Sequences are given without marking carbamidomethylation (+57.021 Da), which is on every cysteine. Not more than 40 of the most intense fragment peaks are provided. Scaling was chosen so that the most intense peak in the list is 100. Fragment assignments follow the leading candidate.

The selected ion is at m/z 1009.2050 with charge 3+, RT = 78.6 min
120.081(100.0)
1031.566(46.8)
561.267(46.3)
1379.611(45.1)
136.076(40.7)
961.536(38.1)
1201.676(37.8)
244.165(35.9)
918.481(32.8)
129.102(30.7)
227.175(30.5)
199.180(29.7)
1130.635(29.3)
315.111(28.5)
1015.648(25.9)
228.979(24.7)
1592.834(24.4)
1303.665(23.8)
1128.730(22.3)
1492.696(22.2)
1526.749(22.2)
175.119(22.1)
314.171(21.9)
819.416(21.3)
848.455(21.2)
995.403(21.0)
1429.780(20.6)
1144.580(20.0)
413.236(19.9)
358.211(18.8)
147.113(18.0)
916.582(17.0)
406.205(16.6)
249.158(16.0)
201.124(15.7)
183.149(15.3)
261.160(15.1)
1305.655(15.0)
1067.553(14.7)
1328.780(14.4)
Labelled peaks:
* 147.113 = y1
* 1144.580 = y11
* 227.175 = b2
* 129.102 = y1-H2O
* 1031.566 = y20-NH3++
* 199.180 = a2
* 136.076 = imm(Y)
Potential peptides:
#1 LILEYDAELAEINPLAITENGPLALDSK: toss-up, 60%
Observed mass: 3024.593 Da
Probably co-isolated: IYLAEHTIGSFAFDESGNLLDYVLNPK (3+, m/z 1009.51): y2 244.165, y3 358.211, y7 848.455, y8 961.536, b12 1303.665

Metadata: Experimental condition: organism: Metallosphaera javensis; material: whole cells; treatment: none (host monoculture). Proteolysis: trypsin. The peptide ions were fragmented by HCD; the mass spectrometer was Orbitrap Exploris 480.